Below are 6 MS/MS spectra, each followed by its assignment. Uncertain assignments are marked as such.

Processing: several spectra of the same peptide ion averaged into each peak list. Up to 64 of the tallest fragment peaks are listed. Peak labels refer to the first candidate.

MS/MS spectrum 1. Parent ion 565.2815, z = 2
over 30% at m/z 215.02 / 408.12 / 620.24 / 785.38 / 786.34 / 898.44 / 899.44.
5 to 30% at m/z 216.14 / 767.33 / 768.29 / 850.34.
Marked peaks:
785.38: y7
898.44: y8
786.34: y7 13C
899.44: y8 13C
408.12: y4
767.33: y7-18
Leading candidate: AC[+57.0215]LYLTSSSK - 90%
Residues the ladder does not order: A1-C2, Y4-T6, S7-K10

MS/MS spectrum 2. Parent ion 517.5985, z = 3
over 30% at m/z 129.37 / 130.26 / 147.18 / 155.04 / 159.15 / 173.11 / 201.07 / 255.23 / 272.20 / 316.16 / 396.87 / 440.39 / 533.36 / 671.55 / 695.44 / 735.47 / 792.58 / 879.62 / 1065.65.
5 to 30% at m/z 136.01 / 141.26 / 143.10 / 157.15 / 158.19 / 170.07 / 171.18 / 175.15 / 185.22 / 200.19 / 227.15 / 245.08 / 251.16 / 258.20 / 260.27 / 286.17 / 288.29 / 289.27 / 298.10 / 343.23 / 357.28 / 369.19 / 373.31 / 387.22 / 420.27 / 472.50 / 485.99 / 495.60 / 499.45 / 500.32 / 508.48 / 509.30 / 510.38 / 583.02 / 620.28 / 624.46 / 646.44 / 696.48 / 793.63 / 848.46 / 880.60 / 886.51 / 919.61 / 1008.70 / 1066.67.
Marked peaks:
792.58: y7
173.11: a2
1065.65: y10
396.87: y7(2+)
316.16: b3
879.62: y8
533.36: y10(2+)
201.07: b2
147.18: y1
440.39: y8(2+)
695.44: y6
260.27: y2
1066.67: y10 13C
793.63: y7 13C
387.22: b4
880.60: y8 13C
373.31: y3
510.38: y4
369.19: b4-18
624.46: y5
583.02: y11(2+)
298.10: b3-18
1008.70: y9
646.44: b13(2+)
696.48: y6 13C
Leading candidate: AEDAVGESPANHILK - 99%
Residues the ladder does not order: A1-E2

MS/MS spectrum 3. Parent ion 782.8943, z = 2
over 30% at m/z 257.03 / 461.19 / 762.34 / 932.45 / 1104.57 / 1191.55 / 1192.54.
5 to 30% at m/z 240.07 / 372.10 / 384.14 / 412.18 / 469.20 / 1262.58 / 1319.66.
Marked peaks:
1191.55: y12
932.45: y9
762.34: y7
1104.57: y11
1192.54: y12 13C
461.19: y4 or b6
257.03: y2-18
1262.58: y13
1319.66: y14
Leading candidate: ASSGASATVASVDDAKK - 90%
Residues the ladder does not order: A1-S3, A7-T8, V9-A10, S11-K17

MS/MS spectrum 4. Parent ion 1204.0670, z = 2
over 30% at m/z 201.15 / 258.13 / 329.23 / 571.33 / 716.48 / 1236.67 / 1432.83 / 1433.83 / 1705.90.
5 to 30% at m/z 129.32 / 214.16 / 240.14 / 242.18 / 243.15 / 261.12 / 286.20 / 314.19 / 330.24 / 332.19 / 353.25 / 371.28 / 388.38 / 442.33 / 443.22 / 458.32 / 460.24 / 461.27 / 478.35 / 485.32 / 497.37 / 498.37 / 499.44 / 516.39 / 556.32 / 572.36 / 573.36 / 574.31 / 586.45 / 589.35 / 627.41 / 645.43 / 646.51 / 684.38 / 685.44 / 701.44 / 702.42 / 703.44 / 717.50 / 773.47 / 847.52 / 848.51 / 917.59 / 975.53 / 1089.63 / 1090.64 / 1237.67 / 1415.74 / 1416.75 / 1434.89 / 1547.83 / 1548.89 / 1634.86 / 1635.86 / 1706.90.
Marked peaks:
1432.83: y12
1433.83: y12 13C
258.13: y2-17
1236.67: y10
716.48: y6
571.33: b5-18
1705.90: y15
443.22: b4-18
1706.90: y15 13C
516.39: y4
684.38: b6-18
702.42: b6
1635.86: y14 13C
645.43: y5
1634.86: y14
1089.63: y9
589.35: b5
847.52: y7
332.19: b3
314.19: b3-18
461.27: b4
1237.67: y10 13C
717.50: y6 13C
1547.83: y13
1090.64: y9 13C
243.15: b2-18
388.38: y3
261.12: b2
1548.89: y13 13C
499.44: y4-17
773.47: b7
975.53: b9 or y8
1415.74: b13-17 or y12-17
646.51: y5 13C
848.51: y7 13C
627.41: y5-18
703.44: b6 13C
371.28: y3-17
Leading candidate: EMAEQIASDPVFNQMAEQLQK - 99%
Residues the ladder does not order: E1-M2, P10-V11, N13-Q14, L19-K21

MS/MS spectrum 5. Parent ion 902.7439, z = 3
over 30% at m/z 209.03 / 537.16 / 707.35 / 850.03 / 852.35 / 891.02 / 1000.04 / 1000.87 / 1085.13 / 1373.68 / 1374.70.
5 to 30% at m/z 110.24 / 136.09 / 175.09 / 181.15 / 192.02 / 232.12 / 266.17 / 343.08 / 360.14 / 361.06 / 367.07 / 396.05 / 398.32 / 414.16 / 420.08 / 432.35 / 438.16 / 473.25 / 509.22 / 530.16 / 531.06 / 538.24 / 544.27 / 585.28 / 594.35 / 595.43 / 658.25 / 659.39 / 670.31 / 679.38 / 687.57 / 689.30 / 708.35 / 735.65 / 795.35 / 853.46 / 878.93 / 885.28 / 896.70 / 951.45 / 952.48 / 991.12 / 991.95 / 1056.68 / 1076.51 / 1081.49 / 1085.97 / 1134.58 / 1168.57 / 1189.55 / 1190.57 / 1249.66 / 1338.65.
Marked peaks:
1000.04: y20(2+)
209.03: b2
707.35: b8
1085.13: y22(2+)
537.16: b6
1249.66: y26(2+)
896.70: parent-18(3+)
360.14: y4
952.48: y10
438.16: b5
594.35: b7
735.65: y15(2+)
175.09: y1
708.35: b8 13C
420.08: b5-18
473.25: y5
266.17: b3
544.27: y6
367.07: b4
232.12: y2
509.22: a6
1076.51: y22-18(2+)
689.30: b8-18
538.24: b6 13C
1081.49: y11
343.08: y4-17
1168.57: y12
679.38: a8
670.31: y14(2+)
Leading candidate: AHGTAVGLPSDDDMGNSEVGHN[+0.9840]ALGAGR - 60%; else AHGTAVGLPSDDDMGN[+0.9840]SEVGHNALGAGR - 35%
Too few site-determining ions to place the modification firmly.
Species: Zea mays

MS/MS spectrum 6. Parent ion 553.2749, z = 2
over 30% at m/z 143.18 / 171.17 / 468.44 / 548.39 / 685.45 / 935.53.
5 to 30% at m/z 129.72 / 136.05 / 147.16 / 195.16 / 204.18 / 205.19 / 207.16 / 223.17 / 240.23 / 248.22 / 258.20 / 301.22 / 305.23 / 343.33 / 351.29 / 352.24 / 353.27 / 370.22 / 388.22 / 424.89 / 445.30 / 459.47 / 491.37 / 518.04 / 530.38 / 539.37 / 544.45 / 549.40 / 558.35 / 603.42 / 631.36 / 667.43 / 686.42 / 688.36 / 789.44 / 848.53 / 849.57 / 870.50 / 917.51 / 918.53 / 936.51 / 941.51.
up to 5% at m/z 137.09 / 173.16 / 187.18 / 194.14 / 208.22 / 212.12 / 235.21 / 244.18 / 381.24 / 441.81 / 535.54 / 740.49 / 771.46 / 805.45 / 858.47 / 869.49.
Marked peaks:
143.18: a2
935.53: y8
548.39: y5
468.44: y8(2+)
685.45: y6
171.17: b2
343.33: y6(2+)
936.51: y8 13C
136.05: immonium Y
848.53: y7
147.16: y1
518.04: y9(2+)
491.37: y4
258.20: b3
686.42: y6 13C
424.89: y7(2+)
305.23: y3
917.51: y8-18
530.38: y5-18 or a5
667.43: y6-18
549.40: y5 13C
544.45: parent-18(2+)
240.23: b3-18
941.51: b9-18
849.57: y7 13C
248.22: y2
558.35: b5
858.47: b8
Leading candidate: AVSYHGWGTK - 99%
Residues the ladder does not order: none

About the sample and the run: Sampled organism(s): Zea mays. The fragmentation method was HCD. Fragment tolerance: 0.5 m/z.